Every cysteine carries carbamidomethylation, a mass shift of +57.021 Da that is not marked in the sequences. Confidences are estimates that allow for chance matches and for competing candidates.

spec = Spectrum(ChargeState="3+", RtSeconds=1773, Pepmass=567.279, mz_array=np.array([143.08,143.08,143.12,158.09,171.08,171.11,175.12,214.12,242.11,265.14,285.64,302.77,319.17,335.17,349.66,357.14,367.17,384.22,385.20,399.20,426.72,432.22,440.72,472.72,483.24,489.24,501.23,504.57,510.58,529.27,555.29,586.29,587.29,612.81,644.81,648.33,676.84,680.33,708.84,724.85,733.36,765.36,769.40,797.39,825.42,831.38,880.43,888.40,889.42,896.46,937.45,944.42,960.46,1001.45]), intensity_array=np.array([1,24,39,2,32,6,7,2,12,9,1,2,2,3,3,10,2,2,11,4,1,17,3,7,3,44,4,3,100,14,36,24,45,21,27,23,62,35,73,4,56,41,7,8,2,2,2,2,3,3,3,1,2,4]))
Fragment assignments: 510.58 y16^3, 708.84 y15^2, 676.84 y15-CH4SO^2, 733.36 y16-CH4SO^2, 587.29 y12^2, 765.36 y16^2, 143.12 a2, 555.29 y12-CH4SO^2, 680.33 y14^2, 171.08 int P[Oxidation]G, 644.81 y13^2, 586.29 y6, 143.08 int P[Oxidation]G-CO, 648.33 y14-CH4SO^2, 612.81 y13-CH4SO^2, 432.22 y4, 529.27 y5, 242.11 int P[Oxidation]GA, 357.14 int P[Oxidation]GAD, 265.14 y5^2, 175.12 y1, 171.11 b2, 896.46 y10-CH4SO, 335.17 y7-CH4SO^2, 889.42 y9, 158.09 y1-NH3, 960.46 y10, 825.42 y9-CH4SO, 367.17 y7^2, 319.17 y3
Top hit: GLP[Oxidation]GADGRAGVM[Oxidation]GPP[Oxidation]GSR (75%) or other (25%)

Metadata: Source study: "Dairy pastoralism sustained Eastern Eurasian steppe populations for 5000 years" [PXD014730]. Origin (species): Homo sapiens. Sample conditions: material: dental calculus; extract: demineralized, SP3 protein extraction. Protease for the digest: trypsin. Data acquired on Q Exactive.